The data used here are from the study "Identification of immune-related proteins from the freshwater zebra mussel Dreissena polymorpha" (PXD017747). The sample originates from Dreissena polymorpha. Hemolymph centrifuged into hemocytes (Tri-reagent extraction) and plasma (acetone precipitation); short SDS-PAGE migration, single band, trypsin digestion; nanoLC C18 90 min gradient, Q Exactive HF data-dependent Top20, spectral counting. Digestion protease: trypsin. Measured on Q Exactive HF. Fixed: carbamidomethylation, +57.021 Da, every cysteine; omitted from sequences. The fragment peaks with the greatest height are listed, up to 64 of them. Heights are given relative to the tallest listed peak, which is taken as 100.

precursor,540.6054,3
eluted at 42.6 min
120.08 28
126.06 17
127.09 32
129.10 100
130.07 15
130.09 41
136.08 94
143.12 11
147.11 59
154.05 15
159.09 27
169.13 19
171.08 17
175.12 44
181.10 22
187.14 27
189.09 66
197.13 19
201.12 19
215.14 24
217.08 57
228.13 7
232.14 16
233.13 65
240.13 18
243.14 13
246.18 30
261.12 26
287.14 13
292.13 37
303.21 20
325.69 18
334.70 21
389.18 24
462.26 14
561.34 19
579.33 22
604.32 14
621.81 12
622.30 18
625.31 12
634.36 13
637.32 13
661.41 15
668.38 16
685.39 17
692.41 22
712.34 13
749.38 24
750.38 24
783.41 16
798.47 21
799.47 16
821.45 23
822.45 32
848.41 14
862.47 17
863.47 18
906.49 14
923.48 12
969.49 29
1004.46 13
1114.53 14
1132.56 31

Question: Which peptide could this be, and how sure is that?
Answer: VPYQYWDDRLHK
Reliability: 99%

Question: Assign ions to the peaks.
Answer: 129.10 y1-H2O, 130.09 y1-NH3, 136.08 Imm-Y, 147.11 y1, 159.09 Imm-W, 169.13 a2, 197.13 b2, 325.69 y5-H2O++, 334.70 y5++, 389.18 internal-PYQ, 621.81 y9-H2O++, 622.30 y9-NH3++, 668.38 y5, 712.34 y10++, 783.41 y6, 969.49 y7, 1114.53 y8-H2O, 1132.56 y8